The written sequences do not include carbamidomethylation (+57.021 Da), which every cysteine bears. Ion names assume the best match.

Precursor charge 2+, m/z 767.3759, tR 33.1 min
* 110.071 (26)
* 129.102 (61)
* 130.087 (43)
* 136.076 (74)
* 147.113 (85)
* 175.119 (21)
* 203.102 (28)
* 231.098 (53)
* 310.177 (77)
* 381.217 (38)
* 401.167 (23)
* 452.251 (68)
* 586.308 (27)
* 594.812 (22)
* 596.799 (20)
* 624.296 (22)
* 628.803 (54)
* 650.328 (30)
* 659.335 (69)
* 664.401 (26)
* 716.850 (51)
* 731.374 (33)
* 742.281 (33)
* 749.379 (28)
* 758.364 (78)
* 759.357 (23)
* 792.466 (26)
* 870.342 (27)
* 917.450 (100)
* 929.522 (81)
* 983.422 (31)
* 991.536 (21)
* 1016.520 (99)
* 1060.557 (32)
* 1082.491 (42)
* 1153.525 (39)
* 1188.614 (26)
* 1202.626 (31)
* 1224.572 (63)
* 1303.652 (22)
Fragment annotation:
immonium H: 110.07
y1-H2O: 129.10
y1-NH3: 130.09
immonium Y: 136.08
y1: 147.11
y2: 310.18
y3: 381.22
y4: 452.25
y10-NH3++: 586.31
y10++: 594.81
y11-H2O++: 650.33
y11++: 659.34
y6: 664.40
y12++: 716.85
b6: 742.28
precursor-H2O++: 758.36
y7: 792.47
b7: 870.34
y8: 929.52
b8: 983.42
y9: 1060.56
b9: 1082.49
b10: 1153.53
y10: 1188.61
b11: 1224.57
ID: TN[Deamidated]EQMHQLVAAYK - 99%
Modifications: deamidation on N2 | Molecular formula: C66H104N18O22S | Theoretical neutral mass: 1532.7293 Da | Mass error: +5.2 ppm | Matched intensity: 67% | Cleavages seen: 12 of 12 | Neutral mass: 1532.737 Da | Order not fixed by the main ion series: none

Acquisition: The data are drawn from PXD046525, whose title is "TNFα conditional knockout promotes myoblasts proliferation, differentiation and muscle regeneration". Species of origin: Mus musculus. Sample conditions: material: primary myoblasts; genotype: floxed control (Tnf flox); time: 2 days differentiation; extract: nuclear protein fraction. Digestion enzyme: trypsin. Precursors were fragmented using HCD; instrument: Orbitrap Exploris 480.